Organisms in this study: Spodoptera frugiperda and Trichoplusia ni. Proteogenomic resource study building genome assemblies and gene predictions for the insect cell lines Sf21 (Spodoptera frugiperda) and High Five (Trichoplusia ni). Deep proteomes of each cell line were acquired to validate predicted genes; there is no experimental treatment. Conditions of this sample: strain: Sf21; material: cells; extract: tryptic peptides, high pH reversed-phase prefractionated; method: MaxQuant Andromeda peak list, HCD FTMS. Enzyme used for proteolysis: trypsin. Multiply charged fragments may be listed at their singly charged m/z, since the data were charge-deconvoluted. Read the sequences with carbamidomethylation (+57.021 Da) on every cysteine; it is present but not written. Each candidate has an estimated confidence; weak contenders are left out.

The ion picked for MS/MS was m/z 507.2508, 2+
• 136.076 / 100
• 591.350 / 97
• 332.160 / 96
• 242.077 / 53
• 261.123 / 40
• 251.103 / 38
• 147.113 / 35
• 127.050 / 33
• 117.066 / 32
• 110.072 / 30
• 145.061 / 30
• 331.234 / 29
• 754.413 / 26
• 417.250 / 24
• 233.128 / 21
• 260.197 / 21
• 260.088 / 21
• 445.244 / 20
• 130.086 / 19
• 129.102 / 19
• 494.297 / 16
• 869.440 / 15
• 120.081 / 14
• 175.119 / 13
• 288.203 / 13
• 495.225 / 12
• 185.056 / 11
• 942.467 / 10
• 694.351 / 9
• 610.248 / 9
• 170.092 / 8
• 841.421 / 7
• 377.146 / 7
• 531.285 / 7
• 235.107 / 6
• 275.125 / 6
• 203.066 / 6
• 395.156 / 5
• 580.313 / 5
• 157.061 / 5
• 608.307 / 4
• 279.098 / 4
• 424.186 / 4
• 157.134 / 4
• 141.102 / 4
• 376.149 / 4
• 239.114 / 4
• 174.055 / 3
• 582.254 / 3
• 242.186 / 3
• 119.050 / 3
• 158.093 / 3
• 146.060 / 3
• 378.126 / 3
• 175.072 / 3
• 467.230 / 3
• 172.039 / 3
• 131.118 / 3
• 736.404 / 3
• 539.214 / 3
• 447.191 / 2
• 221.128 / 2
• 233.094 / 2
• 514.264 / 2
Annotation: 147.113 y1 | 260.197 y2 | 331.234 y3 | 494.297 y4 | 591.350 y5 | 754.413 y6 | 869.440 y7 | 145.061 b2 | 260.088 b3 | 129.102 y1-H2O | 130.086 y1-NH3 | 242.186 y2-H2O | 127.050 b2-H2O | 242.077 b3-H2O | 117.066 a2 | 175.072 internal SD-CO | 185.056 internal SD-H2O | 203.066 internal SD | 233.128 internal YP-CO | 235.107 internal YA | 251.103 internal DY-CO | 261.123 internal YP | 279.098 internal DY | 332.160 internal PYA | 376.149 internal DYP | 424.186 internal YPY | 445.244 internal PYAI | 495.225 internal YPYA | 539.214 internal DYPY | 136.076 imm Y
Suggested sequence: GSDYPYAIK (confident)
PTMs: none | Chemical formula: C47H68N10O15 | Mass error: +0.5 ppm | Neutral mass: 1012.487 Da | Order not fixed by the main ion series: G1-S2